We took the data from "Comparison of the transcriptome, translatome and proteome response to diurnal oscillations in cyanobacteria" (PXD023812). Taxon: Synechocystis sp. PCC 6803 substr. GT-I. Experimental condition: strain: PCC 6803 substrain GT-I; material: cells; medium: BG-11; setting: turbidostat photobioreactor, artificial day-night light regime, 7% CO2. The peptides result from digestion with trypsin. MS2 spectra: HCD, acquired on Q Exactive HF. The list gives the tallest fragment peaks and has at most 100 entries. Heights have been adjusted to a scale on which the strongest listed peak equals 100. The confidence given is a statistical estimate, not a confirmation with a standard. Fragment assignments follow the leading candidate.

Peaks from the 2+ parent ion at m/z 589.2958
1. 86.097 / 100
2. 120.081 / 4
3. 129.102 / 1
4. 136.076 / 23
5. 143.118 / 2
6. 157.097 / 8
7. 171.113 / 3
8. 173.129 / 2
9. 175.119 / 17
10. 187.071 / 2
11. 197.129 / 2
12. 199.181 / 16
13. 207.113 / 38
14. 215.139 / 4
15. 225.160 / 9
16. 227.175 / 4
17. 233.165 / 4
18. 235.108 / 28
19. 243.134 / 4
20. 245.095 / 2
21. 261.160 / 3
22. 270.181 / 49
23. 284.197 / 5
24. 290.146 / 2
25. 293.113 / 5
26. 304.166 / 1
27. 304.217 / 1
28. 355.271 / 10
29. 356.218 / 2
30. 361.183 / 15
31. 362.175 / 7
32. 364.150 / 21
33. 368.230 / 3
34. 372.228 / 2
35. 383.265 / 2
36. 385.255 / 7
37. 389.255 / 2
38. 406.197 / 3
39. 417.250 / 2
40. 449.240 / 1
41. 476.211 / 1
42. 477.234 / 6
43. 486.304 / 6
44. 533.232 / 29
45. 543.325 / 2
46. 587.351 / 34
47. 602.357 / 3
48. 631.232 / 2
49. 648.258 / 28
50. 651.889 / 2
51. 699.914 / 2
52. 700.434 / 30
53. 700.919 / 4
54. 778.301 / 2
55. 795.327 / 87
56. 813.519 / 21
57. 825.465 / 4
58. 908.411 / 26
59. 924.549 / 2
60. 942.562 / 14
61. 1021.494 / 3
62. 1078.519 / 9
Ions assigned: 86.097: immonium L/I, 120.081: immonium F, 129.102: a2, 143.118: int GL-28, 157.097: b2, 171.113: int GL, 175.119: y1, 187.071: int DA, 199.181: int LI-28, 227.175: int LI, 233.165: int IF-28, 261.160: int IF, 270.181: b3, 284.197: int GLI, 290.146: y2, 355.271: a4, 361.183: y3, 383.265: b4, 476.211: y4, 533.232: y5, 631.232: y6-17, 648.258: y6, 778.301: y7-17, 795.327: y7, 908.411: y8, 1021.494: y9, 1078.519: y10
Proposed sequence: VGLIFDGDADR
Match confidence: 0.99
Competing matches: nothing close
Modified residues: none; Precursor error: -0.4 ppm; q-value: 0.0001; Protein: Slr1334 protein (slr1334, P74027); Residues: 251-261; Species: Synechocystis sp.; Neutral mass: 1176.577 Da; Residues whose order the peaks leave open: none